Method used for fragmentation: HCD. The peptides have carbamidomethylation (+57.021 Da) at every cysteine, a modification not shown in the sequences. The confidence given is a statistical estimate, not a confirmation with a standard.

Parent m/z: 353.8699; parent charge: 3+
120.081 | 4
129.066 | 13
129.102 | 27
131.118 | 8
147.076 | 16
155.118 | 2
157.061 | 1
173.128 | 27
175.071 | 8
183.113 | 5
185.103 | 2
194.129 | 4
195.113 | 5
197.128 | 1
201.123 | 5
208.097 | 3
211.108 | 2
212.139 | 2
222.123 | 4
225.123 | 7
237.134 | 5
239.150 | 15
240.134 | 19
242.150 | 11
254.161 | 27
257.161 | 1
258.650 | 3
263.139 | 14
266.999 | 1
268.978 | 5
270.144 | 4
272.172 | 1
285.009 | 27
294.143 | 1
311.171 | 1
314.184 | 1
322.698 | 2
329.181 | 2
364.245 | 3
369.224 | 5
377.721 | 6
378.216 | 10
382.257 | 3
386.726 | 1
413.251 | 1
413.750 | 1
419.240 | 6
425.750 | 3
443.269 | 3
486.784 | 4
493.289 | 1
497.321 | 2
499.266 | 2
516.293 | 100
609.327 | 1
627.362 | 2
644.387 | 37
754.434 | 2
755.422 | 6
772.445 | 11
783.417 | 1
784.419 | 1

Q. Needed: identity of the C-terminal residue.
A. Phenylalanine, i.e. F.

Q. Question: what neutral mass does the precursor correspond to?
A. The value is 1058.588 Da, the product of (m/z − 1.00728) and 3.

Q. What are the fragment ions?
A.
mz,ion
263.139,y(2)
419.240,y(3)
516.293,y(4)
258.650,y(4)²⁺
644.387,y(5)
322.698,y(5)²⁺
772.445,y(6)
386.726,y(6)²⁺
443.269,y(7)²⁺
486.784,y(8)²⁺
175.071,b(2)
499.266,y(4)-NH3
627.362,y(5)-NH3
314.184,y(5)-NH3²⁺
755.422,y(6)-NH3
378.216,y(6)-NH3²⁺
157.061,b(2)-H2O
270.144,b(3)-H2O
147.076,a(2)
173.128,internal SL-CO
183.113,internal SL-H2O
201.123,internal SL
242.150,internal LQ
254.161,internal PR
257.161,internal QK
311.171,internal SLQ-H2O
329.181,internal SLQ
382.257,internal KPR
120.081,immonium F

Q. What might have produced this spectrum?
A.
- SSLQKPRPF [very strong, 99%]

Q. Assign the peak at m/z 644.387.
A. Identity of m/z 644.387: y(5) - the last 5 residues (KPRPF), charge 1+.

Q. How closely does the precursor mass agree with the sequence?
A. The expected m/z is 353.8697, making the error +0.6 ppm.

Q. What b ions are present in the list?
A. b2.